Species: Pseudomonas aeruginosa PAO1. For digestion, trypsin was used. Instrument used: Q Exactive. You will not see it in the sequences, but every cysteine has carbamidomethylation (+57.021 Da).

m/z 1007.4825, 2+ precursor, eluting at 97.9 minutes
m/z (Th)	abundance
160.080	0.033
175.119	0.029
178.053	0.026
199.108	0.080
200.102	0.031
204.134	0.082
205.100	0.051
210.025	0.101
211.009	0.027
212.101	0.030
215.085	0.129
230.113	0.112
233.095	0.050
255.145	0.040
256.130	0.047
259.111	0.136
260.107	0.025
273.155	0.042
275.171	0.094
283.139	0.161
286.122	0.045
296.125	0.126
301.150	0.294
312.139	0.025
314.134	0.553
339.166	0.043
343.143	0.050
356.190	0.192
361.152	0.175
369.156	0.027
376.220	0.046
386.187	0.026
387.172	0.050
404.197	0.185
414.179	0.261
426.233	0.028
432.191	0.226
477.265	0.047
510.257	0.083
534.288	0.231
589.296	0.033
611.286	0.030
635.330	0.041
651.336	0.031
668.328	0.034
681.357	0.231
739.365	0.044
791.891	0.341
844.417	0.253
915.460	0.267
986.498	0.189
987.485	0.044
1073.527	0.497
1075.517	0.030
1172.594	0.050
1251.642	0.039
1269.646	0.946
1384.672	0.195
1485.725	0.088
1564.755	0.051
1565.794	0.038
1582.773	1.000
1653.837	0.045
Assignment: MTAGAPTDPVSAAYFGTTAGK (confidence 99%)
Modifications: none
Calculated monoisotopic mass: 2012.9513 Da
Explained intensity: 84%
Backbone bonds with an ion: 17 of 20
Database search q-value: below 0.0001
Taxon: Pseudomonas aeruginosa
Assignments:
ion	m/z
y2 +GK	204.13
y3 +A	275.17
y4 +T	376.22
y5 +T	477.27
y6 +G	534.29
y7 +F	681.36
y8 +Y	844.42
y9 +A	915.46
y10 +A	986.50
y11 +S	1073.53
y12 +V	1172.59
y13 +P	1269.65
y13++	635.33
y14 +D	1384.67
y15 +T	1485.73
y16 +P	1582.77
y16++	791.89
b2 +MT	233.10
b4 +AG	361.15
b5 +A	432.19
y13-H2O	1251.64
y16-H2O	1564.76
b2-H2O	215.09
b3-H2O	286.12
b4-H2O	343.14
b5-H2O	414.18
a2	205.10
a5	404.20
int PT	199.11
int AGA	200.10
int TAG-H2O	212.10
int TAG	230.11
int PTD-H2O	296.13
int TAGA	301.15
int PTD	314.13
int PVSAA	426.23
int PTDPV	510.26
int PVSAAY	589.30